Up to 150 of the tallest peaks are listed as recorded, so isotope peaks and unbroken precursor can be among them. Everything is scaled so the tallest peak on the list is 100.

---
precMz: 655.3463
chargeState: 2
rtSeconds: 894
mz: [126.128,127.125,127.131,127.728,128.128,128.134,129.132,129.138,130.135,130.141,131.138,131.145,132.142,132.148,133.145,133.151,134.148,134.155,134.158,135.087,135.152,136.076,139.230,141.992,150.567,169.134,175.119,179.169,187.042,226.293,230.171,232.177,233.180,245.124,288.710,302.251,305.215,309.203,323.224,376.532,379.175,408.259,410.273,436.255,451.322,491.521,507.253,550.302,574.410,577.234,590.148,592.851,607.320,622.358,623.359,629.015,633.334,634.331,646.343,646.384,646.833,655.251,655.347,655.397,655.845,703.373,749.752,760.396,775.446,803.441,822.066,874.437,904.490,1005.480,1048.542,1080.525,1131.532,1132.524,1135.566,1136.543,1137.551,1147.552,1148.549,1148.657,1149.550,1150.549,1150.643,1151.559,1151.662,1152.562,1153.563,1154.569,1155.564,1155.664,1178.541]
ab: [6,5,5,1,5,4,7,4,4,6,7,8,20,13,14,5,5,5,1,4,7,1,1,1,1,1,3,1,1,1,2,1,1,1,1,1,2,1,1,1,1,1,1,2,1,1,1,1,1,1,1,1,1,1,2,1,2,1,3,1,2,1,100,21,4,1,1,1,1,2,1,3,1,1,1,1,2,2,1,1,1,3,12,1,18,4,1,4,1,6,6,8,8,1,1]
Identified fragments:
- reporter ion, 126.128
- reporter ion, 127.125
- reporter ion, 127.131
- reporter ion, 128.128
- reporter ion, 128.134
- reporter ion, 129.132
- reporter ion, 129.138
- reporter ion, 130.135
- reporter ion, 130.141
- reporter ion, 131.138
- reporter ion, 131.145
- reporter ion, 132.142
- reporter ion, 132.148
- reporter ion, 133.145
- reporter ion, 133.151
- reporter ion, 134.148
- reporter ion, 134.155
- reporter ion, 134.158
- reporter ion, 135.152
- y1+, 175.119
- y2-NH3+, 245.124
- tag ion, 305.215
- a1+, 408.259
- b1+, 436.255
- y5+, 507.253
- b2+, 550.302
- b3+, 607.320
- parent-H2O++, 646.343
- parent-NH3++, 646.833
- parent++, 655.347
- parent++ M+1, 655.845
- y7+, 703.373
- y8+, 760.396
- a5+, 775.446
- b5+, 803.441
- y9+, 874.437
- b6+, 904.490
- b8+, 1048.542
- b9+, 1135.566
Putative peptide: (tmtpro)-MNGPVTSGSR (99%)
Modified residues: a TMTpro tag on the N-terminus
Molecular formula: C47[13C]7H93N15[15N]2O18S
Calculated monoisotopic mass: 1308.6781 Da
Mass error: -0.0 ppm
Share of listed intensity explained: 67%
Cleavages seen: 7 of 9
Protein match: Elongation factor 1-delta (Eef1d, P57776)
Protein positions: 29-38
Species: Mus musculus
Precursor neutral mass: 1308.678 Da

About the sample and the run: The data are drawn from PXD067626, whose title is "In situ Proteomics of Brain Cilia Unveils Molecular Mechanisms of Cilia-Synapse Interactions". Sample source (organism): Mus musculus. Streptavidin bead enrichment of biotinylated proteins, on-bead trypsin digestion, TMTpro labelling, pooling, high-pH reversed-phase fractionation (6 or 12 fractions); nanoLC on Accucore C18 with FAIMS on Orbitrap Exploris 480 or Ascend, HCD MS2. Sample conditions: extract: streptavidin-enriched biotinylated proteins; fraction: fraction 7. Digestion: trypsin. The method of fragmentation was HCD.